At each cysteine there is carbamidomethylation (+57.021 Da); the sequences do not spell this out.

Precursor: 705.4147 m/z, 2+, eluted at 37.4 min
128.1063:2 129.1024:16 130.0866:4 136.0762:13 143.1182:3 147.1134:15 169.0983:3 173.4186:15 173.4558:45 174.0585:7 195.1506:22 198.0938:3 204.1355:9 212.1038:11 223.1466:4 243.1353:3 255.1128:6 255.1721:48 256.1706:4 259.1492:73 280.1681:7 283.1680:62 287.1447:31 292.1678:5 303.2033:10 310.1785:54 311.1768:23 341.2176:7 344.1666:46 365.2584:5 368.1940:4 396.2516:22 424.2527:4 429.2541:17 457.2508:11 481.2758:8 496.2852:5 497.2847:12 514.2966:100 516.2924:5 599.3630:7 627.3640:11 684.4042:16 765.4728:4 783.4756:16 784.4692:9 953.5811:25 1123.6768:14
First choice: [Acetyl]-MIGIGIVGLPNVGK (confidence 99%)
Modifications: acetylation on the N-terminus
Formula: C64H112N16O17S
Theoretical neutral mass: 1408.8112 Da
Mass error: +2.6 ppm
Bonds covered: 10 of 13
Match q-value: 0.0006
Protein match: Ribosome-binding ATPase YchF (ychF, D5RB30)
Position in protein: 1-14
Species: Fusobacterium nucleatum
Stretches of unproven order: G5-I6, G8-L9, P10-N11
Annotation: 129.1024 -> y1-H2O, 130.0866 -> y1-NH3, 147.1134 -> y1, 174.0585 -> b1, 204.1355 -> y2, 212.1038 -> internal PN, 259.1492 -> a2, 287.1447 -> b2, 303.2033 -> y3, 341.2176 -> internal IGIG, 344.1666 -> b3, 368.1940 -> internal PNVG, 429.2541 -> a4, 457.2508 -> b4, 514.2966 -> y5, 599.3630 -> a6, 627.3640 -> b6, 684.4042 -> y7, 783.4756 -> y8, 953.5811 -> y10, 1123.6768 -> y12

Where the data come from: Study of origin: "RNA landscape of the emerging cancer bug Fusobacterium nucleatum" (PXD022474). Derived from Fusobacterium nucleatum subsp. nucleatum ATCC 23726. Experimental condition: strain: ATCC 23726. The enzyme used for digestion was trypsin. Setup: Orbitrap Fusion, HCD.